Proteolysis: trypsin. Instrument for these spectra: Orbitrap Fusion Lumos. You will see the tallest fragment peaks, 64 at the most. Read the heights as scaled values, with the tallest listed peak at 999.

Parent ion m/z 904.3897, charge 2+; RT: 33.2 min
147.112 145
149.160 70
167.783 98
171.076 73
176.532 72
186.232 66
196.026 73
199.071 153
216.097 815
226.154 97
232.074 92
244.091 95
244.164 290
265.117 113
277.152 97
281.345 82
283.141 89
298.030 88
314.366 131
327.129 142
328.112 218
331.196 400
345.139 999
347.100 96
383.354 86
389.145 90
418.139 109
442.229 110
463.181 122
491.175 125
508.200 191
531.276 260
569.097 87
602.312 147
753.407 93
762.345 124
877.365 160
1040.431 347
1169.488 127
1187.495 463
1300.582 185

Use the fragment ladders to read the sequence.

The precursor ion (m/z 904.3897, charge 2+) has a neutral mass of 1806.765 Da.

Take water plus a proton (19.018) as the start and read the y series from the C-terminus:
y1 147.112: +128.094 = K
y2 244.164: +97.052 = P
y3 331.196: +87.032 = S
y5 531.276: +200.080 = a gap, perhaps A + E
y6 602.312: +71.036 = A
y7 762.345: +160.033 = C(+57.02)
y8 877.365: +115.020 = D
y9 1040.431: +163.066 = Y
y10 1187.495: +147.064 = F
y11 1300.582: +113.087 = L/I
The last y ion falls 507.19 short of MH+, which corresponds to a gap that this step does not resolve

b ladder, starting at 1.007 for a proton, read from the N-terminus:
b2 216.097: +215.090 = a gap, perhaps N + T, or Q + S
b3 345.139: +129.042 = E
b4 508.200: +163.061 = Y

Together the steps give [215.090 Da]EYLFYDC(cam)A[200.080 Da]SPK, with each open stretch written as its mass. Leu and Ile weigh the same, so both are written L.

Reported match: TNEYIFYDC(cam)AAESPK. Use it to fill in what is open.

TN accounts for the 215.090 gap (calc. 215.091).
AE accounts for the 200.080 gap (calc. 200.080).
Calculated mass 1806.777 Da; observed 1806.765 Da.

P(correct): 0.99
Peak assignments: 147.112 (y1), 244.164 (y2), 331.196 (y3), 531.276 (y5), 602.312 (y6), 762.345 (y7), 877.365 (y8), 1040.431 (y9), 1187.495 (y10), 1300.582 (y11), 216.097 (b2), 345.139 (b3), 508.200 (b4), 226.154 (y2-H2O), 442.229 (y4-H2O), 1169.488 (y10-H2O), 199.071 (b2-NH3), 327.129 (b3-H2O), 328.112 (b3-NH3), 491.175 (b4-NH3), 232.074 (internal-C(cam)A), 244.091 (internal-NE), 277.152 (internal-YI), 347.100 (internal-DC(cam)A), 418.139 (internal-DC(cam)AA)